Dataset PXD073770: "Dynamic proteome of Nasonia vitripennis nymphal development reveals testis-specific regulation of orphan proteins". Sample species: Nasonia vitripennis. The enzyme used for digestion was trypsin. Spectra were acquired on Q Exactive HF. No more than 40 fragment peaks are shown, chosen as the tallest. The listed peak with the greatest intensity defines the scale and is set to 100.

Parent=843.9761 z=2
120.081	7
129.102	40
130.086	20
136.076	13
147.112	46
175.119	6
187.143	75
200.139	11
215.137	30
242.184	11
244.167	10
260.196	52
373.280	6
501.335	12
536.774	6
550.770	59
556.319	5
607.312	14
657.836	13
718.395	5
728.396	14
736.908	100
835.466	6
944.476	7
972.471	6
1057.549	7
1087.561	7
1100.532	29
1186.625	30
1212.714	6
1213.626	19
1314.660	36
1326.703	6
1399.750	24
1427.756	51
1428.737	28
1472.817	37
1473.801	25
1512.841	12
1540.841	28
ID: TLPYSRPEIEQIIK
Match confidence: 99%
Monoisotopic mass: 1685.9352 Da; Precursor mass error: +1.4 ppm; Cleavages seen: 9 of 13; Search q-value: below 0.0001; Protein: RuvB-like helicase (A0A7M7QZV2); Protein positions: 363-376; Order not fixed by the main ion series: T1-L2, P3-Y4, S5-R6, P7-E8
Peak assignments:
147.112 y1
260.196 y2
373.280 y3
501.335 y4
1212.714 y10
1472.817 y12
736.908 y12^2
215.137 b2
718.395 b6
944.476 b8
1057.549 b9
1186.625 b10
1314.660 b11
657.836 b11^2
1427.756 b12
1540.841 b13
129.102 y1-H2O
130.086 y1-NH3
242.184 y2-H2O
728.396 y12-NH3^2
187.143 a2
1399.750 a12
1512.841 a13
835.466 parent-NH3^2
136.076 imm(Y)